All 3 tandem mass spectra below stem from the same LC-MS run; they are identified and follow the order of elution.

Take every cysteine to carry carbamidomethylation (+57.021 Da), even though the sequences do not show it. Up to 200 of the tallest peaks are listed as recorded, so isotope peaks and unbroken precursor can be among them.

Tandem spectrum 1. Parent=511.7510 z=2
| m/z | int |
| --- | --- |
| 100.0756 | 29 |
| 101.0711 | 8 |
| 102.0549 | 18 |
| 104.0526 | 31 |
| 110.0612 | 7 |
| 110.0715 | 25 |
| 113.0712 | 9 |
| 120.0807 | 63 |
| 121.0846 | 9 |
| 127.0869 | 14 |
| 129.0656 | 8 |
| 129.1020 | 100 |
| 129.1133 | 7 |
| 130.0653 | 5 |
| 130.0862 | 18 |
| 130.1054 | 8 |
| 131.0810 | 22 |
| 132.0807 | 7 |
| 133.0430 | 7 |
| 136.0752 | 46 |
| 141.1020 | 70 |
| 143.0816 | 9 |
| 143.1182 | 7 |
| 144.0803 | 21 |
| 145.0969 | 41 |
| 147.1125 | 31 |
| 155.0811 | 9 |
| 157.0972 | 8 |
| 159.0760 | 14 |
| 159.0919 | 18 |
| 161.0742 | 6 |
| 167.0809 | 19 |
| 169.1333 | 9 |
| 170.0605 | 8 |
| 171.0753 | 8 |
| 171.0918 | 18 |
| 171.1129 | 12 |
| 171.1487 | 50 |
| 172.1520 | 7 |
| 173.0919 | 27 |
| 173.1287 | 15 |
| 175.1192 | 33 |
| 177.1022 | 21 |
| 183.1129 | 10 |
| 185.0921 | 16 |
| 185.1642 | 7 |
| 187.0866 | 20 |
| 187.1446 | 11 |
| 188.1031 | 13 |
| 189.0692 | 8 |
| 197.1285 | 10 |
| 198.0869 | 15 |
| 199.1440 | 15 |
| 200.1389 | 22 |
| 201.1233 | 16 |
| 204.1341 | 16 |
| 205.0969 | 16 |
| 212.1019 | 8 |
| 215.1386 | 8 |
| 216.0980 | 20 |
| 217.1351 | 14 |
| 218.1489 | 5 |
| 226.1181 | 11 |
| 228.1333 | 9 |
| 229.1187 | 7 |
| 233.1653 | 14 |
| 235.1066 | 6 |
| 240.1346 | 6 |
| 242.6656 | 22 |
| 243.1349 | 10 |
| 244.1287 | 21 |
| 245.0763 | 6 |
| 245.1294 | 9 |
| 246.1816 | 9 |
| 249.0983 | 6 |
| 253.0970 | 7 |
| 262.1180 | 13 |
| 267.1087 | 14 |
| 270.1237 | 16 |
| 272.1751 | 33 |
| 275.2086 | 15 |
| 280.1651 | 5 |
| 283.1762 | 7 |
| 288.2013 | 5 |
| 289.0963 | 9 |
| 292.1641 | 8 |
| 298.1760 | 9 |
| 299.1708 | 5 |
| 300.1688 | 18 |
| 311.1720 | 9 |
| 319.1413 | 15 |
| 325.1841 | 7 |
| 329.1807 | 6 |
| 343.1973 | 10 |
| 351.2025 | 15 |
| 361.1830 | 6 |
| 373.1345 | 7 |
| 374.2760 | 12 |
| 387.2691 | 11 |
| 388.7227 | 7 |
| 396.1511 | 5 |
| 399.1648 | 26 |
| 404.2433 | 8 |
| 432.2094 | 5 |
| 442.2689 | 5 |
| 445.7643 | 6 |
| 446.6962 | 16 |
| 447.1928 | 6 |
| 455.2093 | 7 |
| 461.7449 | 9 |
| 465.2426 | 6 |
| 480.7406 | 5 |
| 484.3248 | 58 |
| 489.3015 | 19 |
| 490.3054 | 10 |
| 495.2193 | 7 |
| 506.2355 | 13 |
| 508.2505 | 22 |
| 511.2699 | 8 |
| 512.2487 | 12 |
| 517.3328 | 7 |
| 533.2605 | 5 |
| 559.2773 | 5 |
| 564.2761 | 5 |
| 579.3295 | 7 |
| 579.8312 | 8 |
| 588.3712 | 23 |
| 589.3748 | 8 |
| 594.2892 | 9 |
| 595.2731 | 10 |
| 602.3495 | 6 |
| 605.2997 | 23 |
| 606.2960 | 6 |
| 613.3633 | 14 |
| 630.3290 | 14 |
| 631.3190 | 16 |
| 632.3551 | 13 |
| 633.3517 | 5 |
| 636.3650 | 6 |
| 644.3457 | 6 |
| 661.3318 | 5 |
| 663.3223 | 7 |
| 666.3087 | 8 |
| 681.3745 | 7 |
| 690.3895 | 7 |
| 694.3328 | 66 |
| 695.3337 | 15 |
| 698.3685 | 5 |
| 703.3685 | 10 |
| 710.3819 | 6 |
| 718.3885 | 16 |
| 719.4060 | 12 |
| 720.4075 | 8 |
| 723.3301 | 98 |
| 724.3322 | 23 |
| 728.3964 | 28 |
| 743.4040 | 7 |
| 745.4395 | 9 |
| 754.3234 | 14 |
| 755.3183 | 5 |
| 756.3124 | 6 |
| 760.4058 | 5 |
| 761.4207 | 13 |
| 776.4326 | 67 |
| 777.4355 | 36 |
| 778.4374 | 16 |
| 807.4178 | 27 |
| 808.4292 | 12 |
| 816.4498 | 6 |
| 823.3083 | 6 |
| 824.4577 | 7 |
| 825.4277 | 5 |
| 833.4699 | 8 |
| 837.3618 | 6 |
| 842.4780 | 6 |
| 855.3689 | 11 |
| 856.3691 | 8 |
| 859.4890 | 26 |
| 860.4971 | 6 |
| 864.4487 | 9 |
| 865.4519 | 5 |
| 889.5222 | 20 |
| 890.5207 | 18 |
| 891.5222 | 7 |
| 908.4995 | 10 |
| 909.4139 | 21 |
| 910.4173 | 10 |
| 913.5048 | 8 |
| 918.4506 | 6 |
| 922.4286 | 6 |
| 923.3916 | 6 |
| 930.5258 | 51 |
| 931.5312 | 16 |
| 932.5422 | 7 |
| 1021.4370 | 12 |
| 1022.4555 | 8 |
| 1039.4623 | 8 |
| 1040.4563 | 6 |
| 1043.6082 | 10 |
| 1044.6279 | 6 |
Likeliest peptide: LWGAEDFGK (very high, 99%)
Chemical formula: C48H67N11O14; Theoretical neutral mass: 1021.4869 Da; Explained intensity: 18%
Labelled peaks:
y1+ +K: 147.11
y2+ +G: 204.13
y3+ +F: 351.20
y5+ +ED: 595.27
y6+ +A: 666.31
y7+ +G: 723.33
y8+ +W: 909.41
y8++: 455.21
b2+ +LW: 300.17
y1-H2O+: 129.10
y1-NH3+: 130.09
y8-NH3++: 446.70
a2+: 272.18
immonium E: 102.05
immonium F: 120.08
immonium W: 159.09
immonium F isotope: 121.08
y7+ isotope: 724.33
y8+ isotope: 910.42
Likely also present: VVEHECTPSILGMVDKVK, 4+, precursor 511.02. Ions: b2+ 199.14, y2+ 246.18, y3+ 374.28, b4+ 465.24, y4+ 489.30, y5+ 588.37, b5+ 594.29, b6+ 754.32, y7+ 776.43, b7+ 855.37, y8+ 889.52

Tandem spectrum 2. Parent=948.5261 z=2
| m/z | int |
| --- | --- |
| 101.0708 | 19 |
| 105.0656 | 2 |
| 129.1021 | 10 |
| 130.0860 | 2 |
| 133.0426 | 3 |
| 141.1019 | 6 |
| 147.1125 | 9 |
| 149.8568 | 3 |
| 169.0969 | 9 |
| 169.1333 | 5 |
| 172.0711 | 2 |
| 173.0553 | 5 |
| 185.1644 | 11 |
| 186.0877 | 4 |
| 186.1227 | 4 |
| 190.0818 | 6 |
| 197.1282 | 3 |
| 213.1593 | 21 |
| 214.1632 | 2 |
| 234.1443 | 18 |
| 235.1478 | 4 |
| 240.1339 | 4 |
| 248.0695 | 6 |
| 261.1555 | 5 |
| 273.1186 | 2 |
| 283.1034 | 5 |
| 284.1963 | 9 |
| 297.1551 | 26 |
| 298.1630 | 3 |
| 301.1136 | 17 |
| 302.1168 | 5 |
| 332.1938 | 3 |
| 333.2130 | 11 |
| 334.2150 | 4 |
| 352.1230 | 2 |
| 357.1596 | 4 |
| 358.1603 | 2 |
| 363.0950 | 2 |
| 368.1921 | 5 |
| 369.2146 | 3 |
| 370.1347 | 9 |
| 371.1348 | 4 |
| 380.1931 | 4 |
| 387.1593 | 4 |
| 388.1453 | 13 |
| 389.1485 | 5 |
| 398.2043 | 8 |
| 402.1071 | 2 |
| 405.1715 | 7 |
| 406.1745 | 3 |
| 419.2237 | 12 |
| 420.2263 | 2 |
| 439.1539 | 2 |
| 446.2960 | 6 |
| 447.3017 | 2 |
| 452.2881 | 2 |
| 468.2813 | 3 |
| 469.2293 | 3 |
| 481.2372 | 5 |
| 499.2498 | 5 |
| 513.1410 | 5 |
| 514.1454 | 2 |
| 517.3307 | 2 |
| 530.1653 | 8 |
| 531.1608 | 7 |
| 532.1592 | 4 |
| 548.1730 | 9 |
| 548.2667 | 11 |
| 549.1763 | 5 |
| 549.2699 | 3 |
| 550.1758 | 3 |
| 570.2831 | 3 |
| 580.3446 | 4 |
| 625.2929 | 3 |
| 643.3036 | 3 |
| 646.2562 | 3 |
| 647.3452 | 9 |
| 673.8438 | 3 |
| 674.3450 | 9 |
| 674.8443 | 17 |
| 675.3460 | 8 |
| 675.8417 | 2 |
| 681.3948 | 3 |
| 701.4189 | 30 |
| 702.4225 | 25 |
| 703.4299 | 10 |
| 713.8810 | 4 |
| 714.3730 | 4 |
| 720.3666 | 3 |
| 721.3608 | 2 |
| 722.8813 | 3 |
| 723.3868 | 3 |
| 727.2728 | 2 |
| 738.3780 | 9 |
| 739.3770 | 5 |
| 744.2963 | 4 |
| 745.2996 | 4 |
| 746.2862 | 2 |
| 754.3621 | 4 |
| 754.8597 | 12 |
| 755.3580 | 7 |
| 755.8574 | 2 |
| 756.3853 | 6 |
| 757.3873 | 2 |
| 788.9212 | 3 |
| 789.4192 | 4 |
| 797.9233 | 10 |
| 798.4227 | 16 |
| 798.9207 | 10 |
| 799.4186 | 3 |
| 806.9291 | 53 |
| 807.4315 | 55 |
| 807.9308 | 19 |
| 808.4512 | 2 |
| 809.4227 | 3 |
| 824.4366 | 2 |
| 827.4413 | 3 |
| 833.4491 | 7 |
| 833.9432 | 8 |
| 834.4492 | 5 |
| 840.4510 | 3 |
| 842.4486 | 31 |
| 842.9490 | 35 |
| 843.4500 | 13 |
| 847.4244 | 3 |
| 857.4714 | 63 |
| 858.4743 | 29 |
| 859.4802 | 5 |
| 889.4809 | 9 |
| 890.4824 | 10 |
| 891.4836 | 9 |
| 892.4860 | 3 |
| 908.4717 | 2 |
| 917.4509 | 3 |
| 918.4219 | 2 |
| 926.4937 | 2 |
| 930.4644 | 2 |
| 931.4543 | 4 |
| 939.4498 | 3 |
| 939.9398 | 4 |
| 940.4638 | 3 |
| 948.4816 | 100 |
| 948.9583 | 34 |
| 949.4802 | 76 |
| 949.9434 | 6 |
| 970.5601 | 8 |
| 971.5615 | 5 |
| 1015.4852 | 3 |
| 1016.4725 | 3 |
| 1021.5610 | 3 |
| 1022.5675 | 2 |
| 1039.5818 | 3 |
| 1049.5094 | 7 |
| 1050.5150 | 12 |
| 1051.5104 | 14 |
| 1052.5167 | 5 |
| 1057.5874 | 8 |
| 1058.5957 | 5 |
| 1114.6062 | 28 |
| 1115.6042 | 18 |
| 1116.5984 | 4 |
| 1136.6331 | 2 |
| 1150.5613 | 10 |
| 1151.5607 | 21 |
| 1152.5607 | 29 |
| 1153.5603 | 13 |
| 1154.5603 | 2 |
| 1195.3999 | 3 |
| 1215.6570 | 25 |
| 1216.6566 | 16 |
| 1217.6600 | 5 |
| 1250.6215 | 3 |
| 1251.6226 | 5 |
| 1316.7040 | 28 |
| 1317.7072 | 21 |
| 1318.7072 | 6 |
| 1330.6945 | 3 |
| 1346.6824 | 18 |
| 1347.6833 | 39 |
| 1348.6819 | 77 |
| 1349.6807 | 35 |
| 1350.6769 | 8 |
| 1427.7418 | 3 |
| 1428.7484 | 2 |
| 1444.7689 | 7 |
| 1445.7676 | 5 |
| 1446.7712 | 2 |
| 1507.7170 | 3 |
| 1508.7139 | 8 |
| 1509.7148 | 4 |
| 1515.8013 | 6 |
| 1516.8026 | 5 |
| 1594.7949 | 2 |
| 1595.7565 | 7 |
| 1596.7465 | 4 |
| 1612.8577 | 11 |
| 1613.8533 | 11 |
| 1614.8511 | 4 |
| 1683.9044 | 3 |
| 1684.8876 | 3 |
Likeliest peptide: IVAPAQTTGSIPIVESANK (very high, 99%)
Chemical formula: C83H142N22O28; Theoretical neutral mass: 1895.0364 Da; Explained intensity: 43%; Protein: Spermidine/putrescine import ATP-binding protein PotA (potA, A0A4Q5HDB6); Location: 457-475; Taxon: Bacteroides intestinalis
Labelled peaks:
y1+ +K: 147.11
y2+ +N: 261.16
y3+ +A: 332.19
y4+ +S: 419.22
y5+ +E: 548.27
y8+ +PIV: 857.47
y9+ +I: 970.56
y10+ +S: 1057.59
y11+ +G: 1114.61
y12+ +T: 1215.66
y13+ +T: 1316.70
y14+ +Q: 1444.77
y14++: 722.88
y15+ +A: 1515.80
y16+ +P: 1612.86
y16++: 806.93
y17++ +A: 842.45
b2+ +IV: 213.16
b3+ +A: 284.20
b5+ +PA: 452.29
b6+ +Q: 580.34
b7+ +T: 681.39
b10+ +TGS: 926.49
b11+ +I: 1039.58
b12+ +P: 1136.63
y1-H2O+: 129.10
y1-NH3+: 130.09
y8-NH3+: 840.45
y14-NH3+: 1427.74
y14-H2O++: 713.88
y14-NH3++: 714.37
y16-H2O++: 797.92
y16-NH3++: 798.42
y17-H2O++: 833.45
b11-H2O+: 1021.56
a2+: 185.16
APA internal: 240.13
SAN internal: 273.12
PAQ internal: 297.16
APAQ internal: 368.19
PAQT internal: 398.20
PAQTT internal: 499.25
immonium Q: 101.07
b2+ isotope: 214.16
y4+ isotope: 420.23
y5+ isotope: 549.27
y14++ isotope: 723.39
y16-NH3++ isotope: 798.92
y16-NH3++ 2nd isotope: 799.42
y16++ isotope: 807.43
y16++ 2nd isotope: 807.93
y17-H2O++ isotope: 833.94
y17-H2O++ 2nd isotope: 834.45
y17++ isotope: 842.95
y17++ 2nd isotope: 843.45
y8+ isotope: 858.47
y8+ 2nd isotope: 859.48
y9+ isotope: 971.56
b11-H2O+ isotope: 1022.57
y10+ isotope: 1058.60
y11+ isotope: 1115.60
y11+ 2nd isotope: 1116.60
y12+ isotope: 1216.66
y12+ 2nd isotope: 1217.66
y13+ isotope: 1317.71
y13+ 2nd isotope: 1318.71
y14-NH3+ isotope: 1428.75
y14+ isotope: 1445.77
y14+ 2nd isotope: 1446.77
y15+ isotope: 1516.80
y16+ isotope: 1613.85
y16+ 2nd isotope: 1614.85
Likely also present: DGQSCPVTCGMPSALVSK, 2+, precursor 947.43. Ions: b2+ 173.06, y2+ 234.14, b3+ 301.11, y3+ 333.21, b4+ 388.15, y4+ 446.30, y5+ 517.33, b5+ 548.17, y7+ 701.42, b7+ 744.30, y9+ 889.48, y10+ 1049.51, y11+ 1150.56, y13+ 1346.68

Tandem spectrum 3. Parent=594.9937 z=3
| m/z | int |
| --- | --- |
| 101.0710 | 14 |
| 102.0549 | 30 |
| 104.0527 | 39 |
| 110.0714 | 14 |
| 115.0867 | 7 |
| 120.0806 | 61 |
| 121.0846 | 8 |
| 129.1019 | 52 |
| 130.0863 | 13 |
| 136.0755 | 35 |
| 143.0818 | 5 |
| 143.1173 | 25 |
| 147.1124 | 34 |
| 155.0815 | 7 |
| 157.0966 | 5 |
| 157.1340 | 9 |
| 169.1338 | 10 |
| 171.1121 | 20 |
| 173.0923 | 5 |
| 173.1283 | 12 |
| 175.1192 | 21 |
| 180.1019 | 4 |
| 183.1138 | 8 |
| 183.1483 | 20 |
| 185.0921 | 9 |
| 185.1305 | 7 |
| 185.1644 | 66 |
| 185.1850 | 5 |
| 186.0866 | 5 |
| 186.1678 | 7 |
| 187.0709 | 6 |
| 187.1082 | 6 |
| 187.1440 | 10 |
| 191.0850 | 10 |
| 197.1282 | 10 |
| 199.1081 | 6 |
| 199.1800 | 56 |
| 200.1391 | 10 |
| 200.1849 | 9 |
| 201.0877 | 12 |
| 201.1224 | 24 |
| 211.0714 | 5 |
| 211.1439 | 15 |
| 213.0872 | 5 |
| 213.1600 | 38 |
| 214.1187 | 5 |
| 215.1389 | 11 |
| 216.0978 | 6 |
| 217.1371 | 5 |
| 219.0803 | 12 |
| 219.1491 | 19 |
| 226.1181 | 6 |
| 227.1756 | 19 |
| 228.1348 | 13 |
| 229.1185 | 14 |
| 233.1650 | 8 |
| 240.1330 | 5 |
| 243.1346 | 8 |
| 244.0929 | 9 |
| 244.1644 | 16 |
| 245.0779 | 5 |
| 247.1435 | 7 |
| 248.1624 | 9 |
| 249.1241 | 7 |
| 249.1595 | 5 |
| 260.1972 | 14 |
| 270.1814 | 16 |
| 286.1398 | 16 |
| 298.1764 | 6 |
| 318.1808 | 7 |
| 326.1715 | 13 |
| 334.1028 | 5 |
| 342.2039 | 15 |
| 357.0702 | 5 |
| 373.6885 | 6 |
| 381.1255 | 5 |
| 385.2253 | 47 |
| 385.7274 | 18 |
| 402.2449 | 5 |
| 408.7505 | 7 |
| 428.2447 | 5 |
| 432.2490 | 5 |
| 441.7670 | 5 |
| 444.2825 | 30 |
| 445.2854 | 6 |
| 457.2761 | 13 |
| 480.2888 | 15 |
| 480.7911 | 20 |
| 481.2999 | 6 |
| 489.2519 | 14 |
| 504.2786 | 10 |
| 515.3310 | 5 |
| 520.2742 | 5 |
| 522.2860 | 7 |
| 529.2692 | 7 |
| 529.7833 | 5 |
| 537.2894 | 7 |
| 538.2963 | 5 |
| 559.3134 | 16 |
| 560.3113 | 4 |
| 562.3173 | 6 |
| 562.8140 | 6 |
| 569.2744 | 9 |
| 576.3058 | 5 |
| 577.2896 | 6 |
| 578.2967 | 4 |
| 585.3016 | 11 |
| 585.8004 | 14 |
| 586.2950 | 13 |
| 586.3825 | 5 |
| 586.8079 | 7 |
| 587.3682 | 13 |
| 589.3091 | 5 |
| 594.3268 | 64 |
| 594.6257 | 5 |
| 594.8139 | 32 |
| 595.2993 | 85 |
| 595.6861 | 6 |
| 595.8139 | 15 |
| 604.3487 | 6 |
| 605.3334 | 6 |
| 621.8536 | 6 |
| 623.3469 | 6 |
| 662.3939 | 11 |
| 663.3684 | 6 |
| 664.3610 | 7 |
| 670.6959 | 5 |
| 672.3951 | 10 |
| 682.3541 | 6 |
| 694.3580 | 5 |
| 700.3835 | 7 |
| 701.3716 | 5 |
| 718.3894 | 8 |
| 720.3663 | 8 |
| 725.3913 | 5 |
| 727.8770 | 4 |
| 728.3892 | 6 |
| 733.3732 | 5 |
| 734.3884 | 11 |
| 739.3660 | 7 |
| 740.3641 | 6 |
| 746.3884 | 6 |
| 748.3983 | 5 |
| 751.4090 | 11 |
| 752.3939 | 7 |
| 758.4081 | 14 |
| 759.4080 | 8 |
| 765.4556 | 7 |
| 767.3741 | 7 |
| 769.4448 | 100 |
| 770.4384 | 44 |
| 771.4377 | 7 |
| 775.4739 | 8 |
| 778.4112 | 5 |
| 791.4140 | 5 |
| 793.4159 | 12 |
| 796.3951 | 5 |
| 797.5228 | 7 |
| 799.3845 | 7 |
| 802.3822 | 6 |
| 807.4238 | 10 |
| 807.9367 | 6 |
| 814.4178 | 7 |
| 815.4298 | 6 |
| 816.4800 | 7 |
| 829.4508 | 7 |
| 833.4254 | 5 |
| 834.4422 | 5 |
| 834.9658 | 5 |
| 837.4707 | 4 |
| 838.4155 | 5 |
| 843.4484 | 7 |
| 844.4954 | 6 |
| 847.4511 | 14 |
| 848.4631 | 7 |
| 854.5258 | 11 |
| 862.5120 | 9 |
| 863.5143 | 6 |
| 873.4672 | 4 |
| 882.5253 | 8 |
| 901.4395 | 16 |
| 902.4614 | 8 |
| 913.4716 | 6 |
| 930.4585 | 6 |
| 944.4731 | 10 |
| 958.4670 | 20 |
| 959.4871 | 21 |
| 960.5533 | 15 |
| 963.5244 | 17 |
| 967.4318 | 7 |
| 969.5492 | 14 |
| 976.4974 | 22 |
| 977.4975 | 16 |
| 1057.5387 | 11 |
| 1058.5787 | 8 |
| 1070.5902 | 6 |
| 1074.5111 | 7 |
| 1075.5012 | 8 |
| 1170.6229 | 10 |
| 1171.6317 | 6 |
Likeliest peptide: VLGIGDASGMLPIDPVTK (very high, 99%)
Chemical formula: C79H135N19O25S; Theoretical neutral mass: 1781.9597 Da; Explained intensity: 25%
Labelled peaks:
y1+ +K: 147.11
y2+ +T: 248.16
y4+ +PV: 444.28
y5+ +D: 559.31
y6+ +I: 672.40
y7+ +P: 769.44
y7++: 385.23
y8+ +L: 882.53
y8++: 441.77
y10+ +GM: 1070.59
b2+ +VL: 213.16
b3+ +G: 270.18
b10+: 901.44
y1-H2O+: 129.10
y1-NH3+: 130.09
y15-H2O++: 748.40
b9-H2O+: 752.39
a2+: 185.16
parent-NH3+++: 589.31
ASG internal: 216.10
GIG internal: 228.13
GDA internal: 244.09
IGD internal: 286.14
PVT internal: 298.18
PID internal: 326.17
immonium M: 104.05
a2+ isotope: 186.17
y7++ isotope: 385.73
y4+ isotope: 445.29
y5+ isotope: 560.31

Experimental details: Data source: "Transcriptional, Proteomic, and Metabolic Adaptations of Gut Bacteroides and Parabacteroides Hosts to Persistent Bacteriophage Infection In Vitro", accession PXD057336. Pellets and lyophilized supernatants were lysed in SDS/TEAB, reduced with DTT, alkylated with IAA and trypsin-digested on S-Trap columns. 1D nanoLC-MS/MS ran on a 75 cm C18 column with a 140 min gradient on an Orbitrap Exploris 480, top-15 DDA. Cleaved with trypsin. Acquired on Orbitrap Exploris 480 with HCD.